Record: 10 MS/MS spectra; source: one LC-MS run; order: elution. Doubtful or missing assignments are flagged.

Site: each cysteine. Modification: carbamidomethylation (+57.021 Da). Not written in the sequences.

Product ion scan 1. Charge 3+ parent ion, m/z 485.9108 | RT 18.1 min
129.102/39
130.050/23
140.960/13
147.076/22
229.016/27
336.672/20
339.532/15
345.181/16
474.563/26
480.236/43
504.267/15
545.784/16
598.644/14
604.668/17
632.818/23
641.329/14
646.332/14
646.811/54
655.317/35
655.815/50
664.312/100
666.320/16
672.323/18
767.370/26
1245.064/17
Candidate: KSRTTDTFRSEQ, 90%
Error: -0.5 ppm
Neutral mass: 1454.711 Da
Matched peaks: 130.050 y1-NH3, 147.076 y1, 336.672 b6-NH3 2+, 345.181 b6 2+, 480.236 p-NH3 3+, 646.811 b11-NH3 2+, 664.312 y11 2+, 666.320 y5, 672.323 b6-NH3, 767.370 y6

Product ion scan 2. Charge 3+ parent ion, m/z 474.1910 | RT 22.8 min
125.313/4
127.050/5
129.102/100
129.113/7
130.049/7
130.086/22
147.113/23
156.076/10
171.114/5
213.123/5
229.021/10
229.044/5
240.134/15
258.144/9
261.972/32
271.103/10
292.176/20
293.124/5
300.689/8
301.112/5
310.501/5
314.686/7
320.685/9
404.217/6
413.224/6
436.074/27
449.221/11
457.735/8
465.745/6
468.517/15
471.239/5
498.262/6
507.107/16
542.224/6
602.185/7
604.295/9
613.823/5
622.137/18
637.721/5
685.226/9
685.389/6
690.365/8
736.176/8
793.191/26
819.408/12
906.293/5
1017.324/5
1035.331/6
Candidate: unidentified
Neutral mass: 1419.551 Da

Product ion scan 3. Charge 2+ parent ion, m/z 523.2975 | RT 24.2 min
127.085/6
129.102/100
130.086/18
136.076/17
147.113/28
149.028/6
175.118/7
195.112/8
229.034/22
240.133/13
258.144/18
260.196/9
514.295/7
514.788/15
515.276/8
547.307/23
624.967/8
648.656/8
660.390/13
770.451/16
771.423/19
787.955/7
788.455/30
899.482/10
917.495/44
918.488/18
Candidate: KEQISLAEK, 99%
Error: -1.0 ppm
Neutral mass: 1044.580 Da
Matched peaks: 129.102 y1-H2O, 130.086 y1-NH3, 147.113 y1, 240.133 b2-H2O, 258.144 b2, 514.295 p-H2O 2+, 514.788 p-NH3 2+, 547.307 y5, 660.390 y6, 770.451 b7, 771.423 y7-NH3, 788.455 y7, 899.482 b8, 917.495 y8

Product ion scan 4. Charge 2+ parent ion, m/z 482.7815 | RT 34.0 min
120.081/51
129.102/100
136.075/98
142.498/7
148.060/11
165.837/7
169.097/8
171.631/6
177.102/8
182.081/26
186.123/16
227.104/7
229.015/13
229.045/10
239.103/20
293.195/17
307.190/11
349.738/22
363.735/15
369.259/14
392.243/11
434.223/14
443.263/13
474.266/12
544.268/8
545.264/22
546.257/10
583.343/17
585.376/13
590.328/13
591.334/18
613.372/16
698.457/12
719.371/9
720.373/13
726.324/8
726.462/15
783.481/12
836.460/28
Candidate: KNRTILGY, 80%; alternatively something unlisted, 20%
Neutral mass: 963.548 Da
Matched peaks: 136.075 imm. Y, 182.081 y1, 239.103 y2, 307.190 b5 2+, 363.735 b6 2+, 392.243 b7 2+, 474.266 p-NH3 2+, 613.372 b5, 726.462 b6, 783.481 b7, 836.460 y7
Likely also present: KSAVGFEYQGKTE (3+, m/z 481.91): 148.060 y1, 434.223 y4, 443.263 b5, 590.328 b6, 719.371 b7

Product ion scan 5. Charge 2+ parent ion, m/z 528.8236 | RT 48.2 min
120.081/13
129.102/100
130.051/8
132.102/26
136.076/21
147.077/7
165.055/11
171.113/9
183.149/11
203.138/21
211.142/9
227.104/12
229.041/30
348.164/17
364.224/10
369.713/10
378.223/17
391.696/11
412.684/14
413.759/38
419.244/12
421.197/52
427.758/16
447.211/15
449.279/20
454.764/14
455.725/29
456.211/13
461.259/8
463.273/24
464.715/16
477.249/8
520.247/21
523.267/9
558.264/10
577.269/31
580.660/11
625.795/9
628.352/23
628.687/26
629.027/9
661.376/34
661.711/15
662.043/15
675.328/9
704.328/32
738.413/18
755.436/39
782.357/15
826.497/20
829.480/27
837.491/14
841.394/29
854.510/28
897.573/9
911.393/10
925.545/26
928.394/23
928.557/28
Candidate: KVERLEVAL, 90%
Error: -1.2 ppm
Neutral mass: 1055.633 Da
Matched peaks: 132.102 y1, 203.138 y2, 211.142 b2-NH3, 369.713 b6-NH3 2+, 378.223 b6 2+, 419.244 b7-NH3 2+, 427.758 b7 2+, 454.764 b8-NH3 2+, 463.273 b8 2+, 738.413 b6-NH3, 755.436 b6, 829.480 y7, 837.491 b7-NH3, 854.510 b7, 925.545 b8, 928.557 y8

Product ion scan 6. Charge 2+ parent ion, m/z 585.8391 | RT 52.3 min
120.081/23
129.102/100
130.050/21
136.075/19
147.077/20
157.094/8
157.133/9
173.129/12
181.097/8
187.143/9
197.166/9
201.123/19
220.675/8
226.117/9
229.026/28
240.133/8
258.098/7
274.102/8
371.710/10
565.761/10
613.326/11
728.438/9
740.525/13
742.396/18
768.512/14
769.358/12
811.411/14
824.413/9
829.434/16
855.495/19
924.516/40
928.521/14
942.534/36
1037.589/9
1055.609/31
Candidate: KVKGDVDISLP, 90%
Error: -1.7 ppm
Neutral mass: 1169.664 Da
Matched peaks: 371.710 b7 2+, 855.495 b8, 924.516 b9-H2O, 942.534 b9, 1037.589 b10-H2O, 1055.609 b10

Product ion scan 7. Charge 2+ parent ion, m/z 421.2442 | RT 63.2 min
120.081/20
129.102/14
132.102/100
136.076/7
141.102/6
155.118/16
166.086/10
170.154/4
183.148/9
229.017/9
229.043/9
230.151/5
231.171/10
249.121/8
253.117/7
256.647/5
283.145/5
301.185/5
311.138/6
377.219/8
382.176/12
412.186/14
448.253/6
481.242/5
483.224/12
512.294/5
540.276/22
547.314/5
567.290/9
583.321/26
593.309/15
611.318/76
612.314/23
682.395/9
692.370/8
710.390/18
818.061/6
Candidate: KTFYAVL, 90%
Error: -0.8 ppm
Neutral mass: 840.474 Da
Matched peaks: 120.081 imm. F, 132.102 y1, 136.076 imm. Y, 230.151 b2, 231.171 y2, 283.145 int FY-CO, 311.138 int FY, 377.219 b3, 382.176 int FYA, 412.186 int TFY, 483.224 int TFYA, 540.276 b4, 583.321 a5, 593.309 b5-H2O, 611.318 b5, 682.395 a6, 692.370 b6-H2O, 710.390 b6

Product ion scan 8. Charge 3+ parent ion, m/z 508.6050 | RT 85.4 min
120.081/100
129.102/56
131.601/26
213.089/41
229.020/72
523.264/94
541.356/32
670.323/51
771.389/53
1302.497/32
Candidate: KIWIPDTFFRNS, 90%
Error: -0.1 ppm
Neutral mass: 1522.793 Da
Matched peaks: 120.081 imm. F, 213.089 int PD, 523.264 y4, 541.356 b4, 670.323 y5, 771.389 y6

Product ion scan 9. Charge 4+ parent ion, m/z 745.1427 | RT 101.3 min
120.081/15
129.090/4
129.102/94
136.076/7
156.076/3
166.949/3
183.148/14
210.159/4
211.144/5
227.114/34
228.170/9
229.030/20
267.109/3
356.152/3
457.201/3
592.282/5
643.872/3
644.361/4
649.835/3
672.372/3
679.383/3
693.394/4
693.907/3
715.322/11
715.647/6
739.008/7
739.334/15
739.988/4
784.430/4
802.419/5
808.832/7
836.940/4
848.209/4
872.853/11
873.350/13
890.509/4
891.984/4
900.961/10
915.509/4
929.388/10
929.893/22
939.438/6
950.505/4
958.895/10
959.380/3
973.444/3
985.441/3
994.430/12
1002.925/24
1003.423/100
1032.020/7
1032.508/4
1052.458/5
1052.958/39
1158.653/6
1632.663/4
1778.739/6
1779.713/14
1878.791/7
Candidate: KQMGFPLIYVEAEQVEDDRLLRLSQ, 90%
Error: +1.3 ppm
Neutral mass: 2976.542 Da
Matched peaks: 120.081 b2-H2O 2+, 136.076 imm. Y, 592.282 b5, 672.372 y11 2+, 784.430 b7-H2O, 802.419 b7, 900.961 y15 2+, 915.509 b8, 950.505 y16 2+, 1032.020 y17 2+

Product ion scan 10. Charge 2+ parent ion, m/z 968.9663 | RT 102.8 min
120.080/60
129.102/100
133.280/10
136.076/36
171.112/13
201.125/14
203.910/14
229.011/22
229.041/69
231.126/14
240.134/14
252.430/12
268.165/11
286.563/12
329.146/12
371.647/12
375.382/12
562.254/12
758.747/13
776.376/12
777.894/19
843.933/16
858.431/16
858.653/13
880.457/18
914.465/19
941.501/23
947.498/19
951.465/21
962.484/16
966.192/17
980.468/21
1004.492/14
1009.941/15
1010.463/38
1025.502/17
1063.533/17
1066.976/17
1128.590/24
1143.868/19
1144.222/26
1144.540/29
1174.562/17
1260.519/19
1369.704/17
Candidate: none found
Neutral mass: 1935.918 Da

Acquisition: Sample source (organism): Homo sapiens. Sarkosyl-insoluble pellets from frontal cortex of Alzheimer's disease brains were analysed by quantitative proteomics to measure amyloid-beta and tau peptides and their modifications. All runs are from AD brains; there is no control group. The sample: material: frontal cortex; clinical group: Alzheimer's disease. The protease used was Lys-N. Instrument used: Orbitrap Eclipse. Fragmentation used: HCD.